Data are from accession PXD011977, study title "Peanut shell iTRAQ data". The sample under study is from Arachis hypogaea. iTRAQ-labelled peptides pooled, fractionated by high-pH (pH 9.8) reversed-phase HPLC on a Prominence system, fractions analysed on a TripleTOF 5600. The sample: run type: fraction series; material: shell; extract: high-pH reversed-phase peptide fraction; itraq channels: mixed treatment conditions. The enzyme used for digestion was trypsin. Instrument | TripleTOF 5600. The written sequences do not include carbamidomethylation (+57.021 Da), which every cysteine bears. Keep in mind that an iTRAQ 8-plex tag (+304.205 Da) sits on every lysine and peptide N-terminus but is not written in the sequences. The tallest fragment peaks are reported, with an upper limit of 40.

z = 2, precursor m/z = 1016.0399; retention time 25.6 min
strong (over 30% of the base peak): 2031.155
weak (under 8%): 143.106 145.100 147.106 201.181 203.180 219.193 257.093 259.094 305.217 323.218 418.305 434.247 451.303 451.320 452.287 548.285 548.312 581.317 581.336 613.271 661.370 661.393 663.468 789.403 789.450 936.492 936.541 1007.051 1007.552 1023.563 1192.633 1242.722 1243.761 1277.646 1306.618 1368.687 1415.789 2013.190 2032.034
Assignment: ENLQFSTEDLVK (90%)
Modifications: only the fixed ones
Chemical formula: C76[13C]14H147N21[15N]2O29
Calculated monoisotopic mass: 2030.1145 Da
Share of listed intensity explained: 14%
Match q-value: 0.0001
Observed mass: 2030.065 Da
Assigned peaks: b1 at 434.25; y1 at 451.32; y7++ at 548.31; b3 at 661.39; y3 at 663.47; b4 at 789.45; b5 at 936.49; parent-H2O++ at 1007.05; parent-NH3++ at 1007.55